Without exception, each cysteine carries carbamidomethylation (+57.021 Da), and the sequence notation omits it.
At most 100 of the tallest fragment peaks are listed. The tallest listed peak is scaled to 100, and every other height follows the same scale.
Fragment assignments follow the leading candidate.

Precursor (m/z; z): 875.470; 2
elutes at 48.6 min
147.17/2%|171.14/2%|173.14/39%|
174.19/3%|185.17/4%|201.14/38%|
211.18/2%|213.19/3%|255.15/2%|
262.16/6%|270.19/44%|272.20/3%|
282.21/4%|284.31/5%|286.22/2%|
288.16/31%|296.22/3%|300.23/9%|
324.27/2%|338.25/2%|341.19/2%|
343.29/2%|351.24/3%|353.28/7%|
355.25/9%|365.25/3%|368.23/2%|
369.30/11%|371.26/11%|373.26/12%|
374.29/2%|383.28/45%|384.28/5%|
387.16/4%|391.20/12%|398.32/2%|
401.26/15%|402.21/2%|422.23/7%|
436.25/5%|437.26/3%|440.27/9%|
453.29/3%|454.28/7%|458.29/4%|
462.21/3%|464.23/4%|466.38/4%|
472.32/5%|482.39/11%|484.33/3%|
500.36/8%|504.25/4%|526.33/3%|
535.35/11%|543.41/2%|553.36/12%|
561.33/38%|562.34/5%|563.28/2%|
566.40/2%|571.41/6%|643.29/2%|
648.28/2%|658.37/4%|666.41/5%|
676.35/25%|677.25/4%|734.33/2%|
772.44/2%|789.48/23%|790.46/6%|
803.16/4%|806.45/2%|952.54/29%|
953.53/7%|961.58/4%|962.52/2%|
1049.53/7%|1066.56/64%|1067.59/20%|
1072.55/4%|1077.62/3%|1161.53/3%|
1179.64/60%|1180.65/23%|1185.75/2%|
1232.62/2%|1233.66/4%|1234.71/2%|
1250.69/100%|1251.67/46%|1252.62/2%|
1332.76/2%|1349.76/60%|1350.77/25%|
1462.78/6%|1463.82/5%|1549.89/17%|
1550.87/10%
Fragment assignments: 147.17 (y(1) +K); 262.16 (y(2) +D); 391.20 (y(3) +E); 504.25 (y(4) +L); 561.33 (y(5) +G); 676.35 (y(6) +D); 789.48 (y(7) +L); 952.54 (y(8) +Y); 1066.56 (y(9) +N); 1179.64 (y(10) +L); 1250.69 (y(11) +A); 1349.76 (y(12) +V); 1462.78 (y(13) +I); 1549.89 (y(14) +S); 201.14 (b(2) +SI); 288.16 (b(3) +S); 401.26 (b(4) +I); 500.36 (b(5) +V); 571.41 (b(6) +A); 961.58 (b(9) +LNY); 658.37 (y(6)-18); 772.44 (y(7)-17); 1049.53 (y(9)-17); 1161.53 (y(10)-18); 1232.62 (y(11)-18); 1233.66 (y(11)-17); 1332.76 (y(12)-17); 270.19 (b(3)-18); 383.28 (b(4)-18); 482.39 (b(5)-18); 553.36 (b(6)-18); 173.14 (a(2)); 472.32 (a(5)); 373.26 (a(4) or y(3)-18); 402.21 (b(4) M+1); 562.34 (y(5) M+1); 677.25 (y(6) M+1); 790.46 (y(7) M+1); 953.53 (y(8) M+1); 962.52 (b(9) M+1); 1067.59 (y(9) M+1); 1180.65 (y(10) M+1); 1234.71 (y(11)-17 M+1); 1251.67 (y(11) M+1); 1350.77 (y(12) M+1); 1463.82 (y(13) M+1); 1550.87 (y(14) M+1)
Peptide call: SISIVALNYLDGLEDK
Confidence: secure, 99%
Mods: none | Intensity explained: 81% | Backbone bonds with an ion: 14 of 15 | Protein: Serine--pyruvate transaminase (Nmar_1731, A9A2V0) | Neutral mass: 1748.925 Da | Residues whose order the peaks leave open: S1-I2

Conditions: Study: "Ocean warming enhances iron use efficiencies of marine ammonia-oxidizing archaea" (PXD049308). The sample under study is from Nitrosopumilus maritimus SCM1. Sample conditions: strain: SCM1; material: whole cells; medium: trace metal clean medium with 1 mM ammonia. Protease for the digest: trypsin. Spectra from Orbitrap Fusion. The fragment scans are low resolution (about ±0.5 m/z).